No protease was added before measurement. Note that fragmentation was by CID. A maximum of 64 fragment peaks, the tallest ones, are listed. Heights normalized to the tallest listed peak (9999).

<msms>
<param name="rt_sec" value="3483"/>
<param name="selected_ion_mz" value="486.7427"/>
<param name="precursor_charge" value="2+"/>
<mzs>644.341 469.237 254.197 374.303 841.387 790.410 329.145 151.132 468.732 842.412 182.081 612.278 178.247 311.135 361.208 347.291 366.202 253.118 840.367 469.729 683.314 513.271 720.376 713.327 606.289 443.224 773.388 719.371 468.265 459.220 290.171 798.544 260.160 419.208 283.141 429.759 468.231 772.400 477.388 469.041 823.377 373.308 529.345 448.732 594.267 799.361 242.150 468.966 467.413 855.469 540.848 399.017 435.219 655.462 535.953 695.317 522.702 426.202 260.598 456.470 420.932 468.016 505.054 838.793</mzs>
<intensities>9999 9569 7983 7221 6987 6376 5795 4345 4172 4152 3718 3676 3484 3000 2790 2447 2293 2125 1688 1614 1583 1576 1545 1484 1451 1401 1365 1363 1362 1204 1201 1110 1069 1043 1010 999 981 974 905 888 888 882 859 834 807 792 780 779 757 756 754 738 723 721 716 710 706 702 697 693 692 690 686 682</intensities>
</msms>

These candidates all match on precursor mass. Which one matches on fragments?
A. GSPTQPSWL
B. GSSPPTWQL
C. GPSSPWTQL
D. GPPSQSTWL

C

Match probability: 0.99
Ion assignments:
ion	m/z
y2	260.160
y3	361.208
y5	644.341
b4	329.145
b5	426.202
b6	612.278
b7	713.327
b8	841.387
y2-H2O	242.150
b4-H2O	311.135
b6-H2O	594.267
b7-H2O	695.317
b8-H2O	823.377
Likely interfering peptide: AVSNSFLAY (2+, m/z 486.25): y1 182.081, y2 253.118, y3 366.202, b5 459.220, y4 513.271, b6 606.289, b7 719.371, b8 790.410